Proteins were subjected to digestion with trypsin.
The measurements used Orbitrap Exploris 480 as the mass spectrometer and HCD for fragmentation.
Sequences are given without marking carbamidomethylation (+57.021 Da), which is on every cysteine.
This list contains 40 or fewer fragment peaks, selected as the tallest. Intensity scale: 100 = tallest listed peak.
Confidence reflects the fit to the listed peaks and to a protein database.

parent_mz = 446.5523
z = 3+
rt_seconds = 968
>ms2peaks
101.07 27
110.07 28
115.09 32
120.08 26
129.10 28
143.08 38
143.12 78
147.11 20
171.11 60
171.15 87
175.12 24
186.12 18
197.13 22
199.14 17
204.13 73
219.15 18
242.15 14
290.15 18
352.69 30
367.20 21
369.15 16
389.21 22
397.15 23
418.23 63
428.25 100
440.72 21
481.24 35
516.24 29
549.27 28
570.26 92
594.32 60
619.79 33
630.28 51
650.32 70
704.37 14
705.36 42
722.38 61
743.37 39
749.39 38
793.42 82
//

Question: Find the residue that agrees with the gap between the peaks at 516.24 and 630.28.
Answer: gap=114.04; residue=asparagine (N); residue mass=114.04

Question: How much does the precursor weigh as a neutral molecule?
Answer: Subtract 1.00728 from the m/z and multiply the result by 3: 1336.635 Da.

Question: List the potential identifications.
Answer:
1. VVGSDHINPEDR, very high

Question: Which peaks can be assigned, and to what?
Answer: 110.07: imm(H); 171.15: a2; 175.12: y1; 199.14: b2; 290.15: y2; 397.15: internal GSDH; 440.72: y7++; 516.24: y4; 570.26: y10++; 619.79: y11++; 630.28: y5; 743.37: y6
Another precursor seems to contribute: AAVTMPSSK (2+, m/z 446.23): 143.08: b2; 147.11: y1; 242.15: b3; 418.23: y4; 549.27: y5; 650.32: y6; 749.39: y7